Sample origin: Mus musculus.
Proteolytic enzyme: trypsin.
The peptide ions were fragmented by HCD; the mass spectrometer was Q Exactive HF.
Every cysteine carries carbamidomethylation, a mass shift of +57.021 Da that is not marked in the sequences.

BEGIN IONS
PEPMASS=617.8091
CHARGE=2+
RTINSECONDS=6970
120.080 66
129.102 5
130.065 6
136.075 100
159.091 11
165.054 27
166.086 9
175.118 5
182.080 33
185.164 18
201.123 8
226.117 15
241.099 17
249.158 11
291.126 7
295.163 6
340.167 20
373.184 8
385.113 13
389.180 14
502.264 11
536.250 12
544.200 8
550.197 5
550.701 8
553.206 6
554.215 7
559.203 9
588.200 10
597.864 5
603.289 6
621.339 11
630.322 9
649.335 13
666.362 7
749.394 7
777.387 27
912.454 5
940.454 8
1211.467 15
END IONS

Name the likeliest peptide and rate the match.
FPQYLQYLY (prob. 99%)

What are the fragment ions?
imm F at 120.080; imm Y at 136.075; y1 at 182.080; int(PQ) at 226.117; y2 at 295.163; b3 at 373.184; int(PQY) at 389.180; int(PQYL) at 502.264; b4 at 536.250; a5 at 621.339; int(PQYLQ) at 630.322; b5 at 649.335; a6 at 749.394; b6 at 777.387; a7 at 912.454; b7 at 940.454

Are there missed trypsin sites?
There are none.